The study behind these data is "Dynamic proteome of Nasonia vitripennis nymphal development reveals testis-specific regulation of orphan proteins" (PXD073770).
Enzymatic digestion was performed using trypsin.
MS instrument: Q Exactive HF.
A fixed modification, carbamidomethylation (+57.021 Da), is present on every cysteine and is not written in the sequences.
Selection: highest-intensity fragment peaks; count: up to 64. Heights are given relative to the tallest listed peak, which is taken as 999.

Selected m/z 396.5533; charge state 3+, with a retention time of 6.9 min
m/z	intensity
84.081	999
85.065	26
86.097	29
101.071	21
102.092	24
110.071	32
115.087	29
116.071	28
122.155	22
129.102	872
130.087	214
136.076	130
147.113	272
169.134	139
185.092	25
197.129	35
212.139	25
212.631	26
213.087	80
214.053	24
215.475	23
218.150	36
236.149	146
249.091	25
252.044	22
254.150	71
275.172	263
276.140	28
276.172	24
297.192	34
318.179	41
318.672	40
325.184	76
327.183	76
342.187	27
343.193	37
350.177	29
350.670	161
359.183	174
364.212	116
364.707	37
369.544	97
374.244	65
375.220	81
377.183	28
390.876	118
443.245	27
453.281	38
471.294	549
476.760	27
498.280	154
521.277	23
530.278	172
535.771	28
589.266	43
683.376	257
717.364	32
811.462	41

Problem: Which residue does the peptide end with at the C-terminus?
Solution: Lysine, K.

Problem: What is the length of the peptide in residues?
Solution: The peptide is 11 residues long.

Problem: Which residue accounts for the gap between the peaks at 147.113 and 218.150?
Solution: For a gap of 71.037, the match is alanine (A), with residue mass 71.037.

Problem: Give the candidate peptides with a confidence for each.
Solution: KTM(ox)KPDPVGAK, very high

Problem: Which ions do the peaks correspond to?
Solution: 84.081 (immonium K-NH3), 129.102 (y1-H2O), 130.087 (y1-NH3), 147.113 (y1), 169.134 (internal-PV-CO), 185.092 (internal-PD-CO), 197.129 (internal-PV), 212.139 (b2-H2O), 213.087 (internal-PD), 218.150 (y2), 236.149 (y5++), 249.091 (internal-TM(ox)), 254.150 (internal-PVG), 275.172 (y3), 276.140 (internal-M(ox)K), 342.187 (y7++), 350.177 (b6-H2O++), 350.670 (b6-NH3++), 359.183 (b6++), 374.244 (y4), 375.220 (precursor-CH4SO+++), 377.183 (b3), 390.876 (precursor-NH3+++), 471.294 (y5), 498.280 (y10-CH4SO++), 521.277 (b10++), 530.278 (y10++), 683.376 (y7), 717.364 (b6), 811.462 (y8)